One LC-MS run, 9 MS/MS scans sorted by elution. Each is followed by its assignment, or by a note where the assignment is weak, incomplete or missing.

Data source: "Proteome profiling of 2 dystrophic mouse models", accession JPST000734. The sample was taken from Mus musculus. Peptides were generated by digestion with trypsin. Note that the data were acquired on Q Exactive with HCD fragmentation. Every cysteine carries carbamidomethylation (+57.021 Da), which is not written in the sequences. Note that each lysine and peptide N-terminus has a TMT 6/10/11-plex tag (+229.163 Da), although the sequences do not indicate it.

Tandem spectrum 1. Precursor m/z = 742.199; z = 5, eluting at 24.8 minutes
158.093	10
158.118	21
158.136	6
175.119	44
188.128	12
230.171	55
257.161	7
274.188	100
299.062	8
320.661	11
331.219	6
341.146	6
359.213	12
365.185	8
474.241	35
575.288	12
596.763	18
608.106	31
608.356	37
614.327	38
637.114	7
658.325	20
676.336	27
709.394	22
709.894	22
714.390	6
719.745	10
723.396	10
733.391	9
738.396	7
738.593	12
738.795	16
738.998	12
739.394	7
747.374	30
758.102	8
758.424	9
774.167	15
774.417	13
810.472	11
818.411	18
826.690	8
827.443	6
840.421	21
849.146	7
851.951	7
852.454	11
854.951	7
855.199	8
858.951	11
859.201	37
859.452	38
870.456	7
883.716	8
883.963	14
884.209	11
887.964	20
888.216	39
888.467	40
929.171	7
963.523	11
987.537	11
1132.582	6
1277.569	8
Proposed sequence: EDTTAASQEDTGKKEETKPEPNEVR isolated at M+1
Reliability: high
PTMs: only the fixed ones; Explained intensity: 47%
Peak annotations:
y1: 175.119
y2: 274.188
y5: 614.327
y7: 840.421
y10^2: 714.390
y15^3: 810.472
y19^3: 963.523
b1: 359.213
b2: 474.241
b3: 575.288
b4: 676.336
b5: 747.374
b6: 818.411
b10: 1277.569
y1-NH3: 158.093
y2-NH3: 257.161
b4-H2O: 658.325
a1: 331.219
p-H2O^5: 738.396
p-NH3^5: 738.593
internal-EPN: 341.146
tag ion: 230.171
p-NH3^5+i: 738.795
p-NH3^5+2i: 738.998

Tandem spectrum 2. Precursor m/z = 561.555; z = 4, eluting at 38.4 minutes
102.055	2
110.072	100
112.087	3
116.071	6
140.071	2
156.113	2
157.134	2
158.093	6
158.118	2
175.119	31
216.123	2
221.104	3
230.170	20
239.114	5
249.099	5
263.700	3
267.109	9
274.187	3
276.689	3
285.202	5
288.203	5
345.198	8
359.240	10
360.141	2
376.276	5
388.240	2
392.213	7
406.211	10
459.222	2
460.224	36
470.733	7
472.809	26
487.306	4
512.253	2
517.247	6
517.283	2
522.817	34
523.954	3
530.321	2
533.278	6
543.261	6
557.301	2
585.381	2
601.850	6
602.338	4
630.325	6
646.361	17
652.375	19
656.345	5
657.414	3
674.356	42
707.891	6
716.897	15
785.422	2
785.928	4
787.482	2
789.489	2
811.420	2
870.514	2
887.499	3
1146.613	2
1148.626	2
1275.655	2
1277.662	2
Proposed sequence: DDTLHETE[+14.0157]DVKEAIR
Reliability: fairly high
PTMs: methylation on E8; Explained intensity: 77%
Peak annotations:
y1: 175.119
y2: 288.203
y3: 359.240
y6^2: 472.809
y7^2: 530.321
y8^2: 601.850
y9^2: 652.375
y10^2: 716.897
y11^2: 785.422
y11^3: 523.954
b1: 345.198
b2: 460.224
b4: 674.356
b5: 811.420
b5^2: 406.211
b6^2: 470.733
y1-NH3: 158.093
y10-H2O^2: 707.891
b3-H2O: 543.261
b4-H2O: 656.345
b7-H2O^2: 512.253
a3: 533.278
a4: 646.361
p-NH3^4: 557.301
internal-HE-CO: 239.114
internal-HE-H2O: 249.099
internal-HE: 267.109
internal-TE[+14.0157]D: 360.141
internal-KE: 487.306
internal-VKEA: 657.414
E immonium: 102.055
H immonium: 110.072
R-NH3 immonium: 112.087
tag ion: 230.170

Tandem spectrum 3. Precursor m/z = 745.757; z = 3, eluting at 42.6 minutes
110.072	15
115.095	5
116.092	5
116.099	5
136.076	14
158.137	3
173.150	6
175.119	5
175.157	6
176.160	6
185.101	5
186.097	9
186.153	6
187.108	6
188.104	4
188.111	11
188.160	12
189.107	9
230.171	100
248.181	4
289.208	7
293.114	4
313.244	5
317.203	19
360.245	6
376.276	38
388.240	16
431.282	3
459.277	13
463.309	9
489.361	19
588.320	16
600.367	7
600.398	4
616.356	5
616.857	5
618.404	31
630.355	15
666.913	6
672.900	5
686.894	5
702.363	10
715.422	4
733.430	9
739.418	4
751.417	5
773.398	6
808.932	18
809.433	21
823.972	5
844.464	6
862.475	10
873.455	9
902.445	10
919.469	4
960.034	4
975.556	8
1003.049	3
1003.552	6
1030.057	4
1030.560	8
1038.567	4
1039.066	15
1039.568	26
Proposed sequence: SAAENAEKIEDELK isolated at M+1
Reliability: high
PTMs: only the fixed ones; Explained intensity: 63%
Peak annotations:
y1: 376.276
y2: 489.361
y3: 618.404
y4: 733.430
y5: 862.475
y6: 975.556
y7^2: 666.913
y10^2: 823.972
b1: 317.203
b2: 388.240
b3: 459.277
b4: 588.320
b5: 702.363
b6: 773.398
b7: 902.445
b8^2: 630.355
b9^2: 686.894
b10^2: 751.417
b11^2: 808.932
b12^2: 873.455
y3-H2O: 600.398
y4-H2O: 715.422
y5-H2O: 844.464
a1: 289.208
a2: 360.245
a3: 431.282
p-H2O^3: 739.418
tag ion: 230.171
b11^2+i: 809.433

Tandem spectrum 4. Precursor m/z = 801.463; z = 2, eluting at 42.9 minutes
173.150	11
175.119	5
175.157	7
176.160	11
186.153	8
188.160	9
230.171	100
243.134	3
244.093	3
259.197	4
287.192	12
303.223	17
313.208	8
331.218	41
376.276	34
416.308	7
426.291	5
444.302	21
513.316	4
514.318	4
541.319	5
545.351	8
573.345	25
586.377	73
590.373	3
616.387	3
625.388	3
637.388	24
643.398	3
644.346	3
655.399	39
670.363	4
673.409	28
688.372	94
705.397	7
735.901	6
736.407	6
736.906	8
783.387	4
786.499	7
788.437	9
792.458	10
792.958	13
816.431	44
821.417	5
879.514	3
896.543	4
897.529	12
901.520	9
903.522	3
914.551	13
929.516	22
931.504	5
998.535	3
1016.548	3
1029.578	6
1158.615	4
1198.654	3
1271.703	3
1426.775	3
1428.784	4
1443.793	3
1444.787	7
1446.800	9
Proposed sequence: TLEDQLSE[-18.0106]VK
Reliability: fairly high
PTMs: dehydration on E8; Explained intensity: 77%
Peak annotations:
y1: 376.276
y3: 586.377
y4: 673.409
y5: 786.499
y6: 914.551
y7: 1029.578
y8: 1158.615
y9: 1271.703
b1: 331.218
b2: 444.302
b3: 573.345
b4: 688.372
b5: 816.431
b6: 929.516
b7: 1016.548
y4-H2O: 655.399
y6-H2O: 896.543
y6-NH3: 897.529
b2-H2O: 426.291
b4-H2O: 670.363
b7-H2O: 998.535
a1: 303.223
a2: 416.308
a3: 545.351
a5: 788.437
a6: 901.520
p-H2O^2: 792.458
internal-LE: 243.134
internal-DQ: 244.093
tag ion: 230.171
p-H2O^2+i: 792.958

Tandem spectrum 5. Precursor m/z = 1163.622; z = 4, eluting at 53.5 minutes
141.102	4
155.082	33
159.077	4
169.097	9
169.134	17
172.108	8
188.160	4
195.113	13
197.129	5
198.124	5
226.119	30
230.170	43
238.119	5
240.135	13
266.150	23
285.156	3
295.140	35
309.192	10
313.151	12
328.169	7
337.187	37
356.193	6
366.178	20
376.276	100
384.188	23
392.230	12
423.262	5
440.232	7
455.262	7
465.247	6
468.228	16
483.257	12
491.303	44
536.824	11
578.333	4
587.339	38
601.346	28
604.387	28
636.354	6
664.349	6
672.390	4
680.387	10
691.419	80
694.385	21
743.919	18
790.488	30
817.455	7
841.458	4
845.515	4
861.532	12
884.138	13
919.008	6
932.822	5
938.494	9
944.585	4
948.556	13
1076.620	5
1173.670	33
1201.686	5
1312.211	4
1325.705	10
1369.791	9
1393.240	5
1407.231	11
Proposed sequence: EKEVQEWVFSEGEKQEYPPAAMPVPGASAVSLDK isolated at M+2
Reliability: high
PTMs: only the fixed ones; Explained intensity: 84%
Peak annotations:
y1: 376.276
y2: 491.303
y3: 604.387
y4: 691.419
y5: 790.488
y6: 861.532
y7: 948.556
y9: 1076.620
y10: 1173.670
y10^2: 587.339
y12: 1369.791
y17^2: 919.008
b3: 845.515
b3^2: 423.262
b4: 944.585
b5^2: 536.824
b6: 1201.686
b6^2: 601.346
b7^2: 694.385
b8^2: 743.919
b9^2: 817.455
b16^2: 1325.705
b16^3: 884.138
b17^2: 1407.231
b17^3: 938.494
y10-H2O^2: 578.333
internal-PA-CO: 141.102
internal-PG: 155.082
internal-AS: 159.077
internal-PA: 169.097
internal-PV-CO: 169.134
internal-PP: 195.113
internal-PV: 197.129
internal-PGA: 226.119
internal-PAA: 240.135
internal-PPA: 266.150
internal-PGAS: 313.151
internal-MPV: 328.169
internal-PPAA: 337.187
internal-PGASA: 384.188
internal-PPAAM: 468.228
internal-PGASAV: 483.257
internal-GEKQ: 672.390
tag ion: 230.170

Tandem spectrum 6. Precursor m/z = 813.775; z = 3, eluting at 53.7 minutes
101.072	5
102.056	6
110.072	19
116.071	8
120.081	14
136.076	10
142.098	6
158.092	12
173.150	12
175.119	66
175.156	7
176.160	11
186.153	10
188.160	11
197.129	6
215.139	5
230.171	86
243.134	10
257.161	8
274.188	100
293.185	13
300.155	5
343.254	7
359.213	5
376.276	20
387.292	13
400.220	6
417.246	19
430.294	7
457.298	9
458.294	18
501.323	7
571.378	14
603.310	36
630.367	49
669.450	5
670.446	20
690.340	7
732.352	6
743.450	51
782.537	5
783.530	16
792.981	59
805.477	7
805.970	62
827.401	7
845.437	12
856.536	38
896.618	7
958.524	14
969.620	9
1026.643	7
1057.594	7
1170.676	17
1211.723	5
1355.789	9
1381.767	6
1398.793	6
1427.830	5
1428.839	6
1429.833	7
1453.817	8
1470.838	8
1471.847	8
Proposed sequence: LSAELLLGQLNTEHTEADVR isolated at M+1
Reliability: fairly high
PTMs: only the fixed ones; Explained intensity: 45%
Peak annotations:
y1: 175.119
y2: 274.188
y6: 690.340
y7: 827.401
b1: 343.254
b3: 501.323
b4: 630.367
b5: 743.450
b6: 856.536
b7: 969.620
b8: 1026.643
y1-NH3: 158.092
y2-NH3: 257.161
Q immonium: 101.072
E immonium: 102.056
H immonium: 110.072
tag ion: 230.171

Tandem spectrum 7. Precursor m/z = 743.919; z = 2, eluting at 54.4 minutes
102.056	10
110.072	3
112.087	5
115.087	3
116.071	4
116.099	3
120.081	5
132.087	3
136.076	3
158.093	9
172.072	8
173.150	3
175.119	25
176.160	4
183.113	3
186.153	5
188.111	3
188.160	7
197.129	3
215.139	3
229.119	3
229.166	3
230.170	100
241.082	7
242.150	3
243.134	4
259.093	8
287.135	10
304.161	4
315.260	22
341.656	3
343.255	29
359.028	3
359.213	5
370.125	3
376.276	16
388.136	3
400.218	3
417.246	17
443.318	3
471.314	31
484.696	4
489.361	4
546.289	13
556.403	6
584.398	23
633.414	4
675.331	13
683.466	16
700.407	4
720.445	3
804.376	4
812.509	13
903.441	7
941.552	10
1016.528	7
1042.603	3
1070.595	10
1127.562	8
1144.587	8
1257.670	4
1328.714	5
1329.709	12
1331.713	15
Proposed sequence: unassigned

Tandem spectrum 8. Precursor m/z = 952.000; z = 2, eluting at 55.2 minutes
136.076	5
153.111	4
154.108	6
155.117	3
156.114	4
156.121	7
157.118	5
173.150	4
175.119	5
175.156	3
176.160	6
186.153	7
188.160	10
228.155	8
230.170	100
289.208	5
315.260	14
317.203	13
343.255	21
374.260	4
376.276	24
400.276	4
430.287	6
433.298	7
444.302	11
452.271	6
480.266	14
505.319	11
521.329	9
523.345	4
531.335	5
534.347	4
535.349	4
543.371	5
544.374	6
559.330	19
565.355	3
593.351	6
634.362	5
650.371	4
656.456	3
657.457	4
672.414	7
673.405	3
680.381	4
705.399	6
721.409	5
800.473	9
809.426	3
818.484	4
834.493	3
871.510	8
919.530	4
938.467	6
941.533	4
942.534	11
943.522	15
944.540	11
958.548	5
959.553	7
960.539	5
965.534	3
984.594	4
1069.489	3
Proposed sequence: SYLSEEM[+15.9949]IAE[-18.0106]FK
Reliability: fairly high
PTMs: oxidation on M7 and dehydration on E10; Explained intensity: 37%
Peak annotations:
y1: 376.276
y2: 523.345
y6: 965.534
b1: 317.203
b2: 480.266
b3: 593.351
b4: 680.381
b5: 809.426
b6: 938.467
a1: 289.208
a2: 452.271
a3: 565.355
Y immonium: 136.076
tag ion: 230.170

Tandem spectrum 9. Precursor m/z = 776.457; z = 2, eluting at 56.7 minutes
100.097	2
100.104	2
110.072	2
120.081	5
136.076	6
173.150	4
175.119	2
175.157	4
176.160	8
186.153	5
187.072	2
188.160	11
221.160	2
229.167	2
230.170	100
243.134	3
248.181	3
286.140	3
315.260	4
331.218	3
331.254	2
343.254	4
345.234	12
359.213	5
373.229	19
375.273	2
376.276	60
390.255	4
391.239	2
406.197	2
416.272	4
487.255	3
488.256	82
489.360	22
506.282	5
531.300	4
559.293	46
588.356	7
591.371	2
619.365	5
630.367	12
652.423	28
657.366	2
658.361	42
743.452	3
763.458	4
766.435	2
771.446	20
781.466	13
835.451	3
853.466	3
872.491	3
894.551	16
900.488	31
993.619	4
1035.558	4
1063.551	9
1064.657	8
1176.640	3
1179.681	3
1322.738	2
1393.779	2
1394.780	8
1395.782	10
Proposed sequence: E[+14.0157]DAVLEYLK
Reliability: fairly high
PTMs: methylation on E1; Explained intensity: 81%
Peak annotations:
y1: 376.276
y2: 489.360
y3: 652.423
y4: 781.466
y4^2: 391.239
y5: 894.551
y6: 993.619
y7: 1064.657
y8: 1179.681
b1: 373.229
b2: 488.256
b3: 559.293
b4: 658.361
b5: 771.446
b6: 900.488
b7: 1063.551
b8: 1176.640
y4-H2O: 763.458
a1: 345.234
a3: 531.300
a4: 630.367
a5: 743.452
a6: 872.491
a7: 1035.558
internal-DA: 187.072
internal-LE: 243.134
internal-DAV: 286.140
internal-LEY: 406.197
Y immonium: 136.076
tag ion: 230.170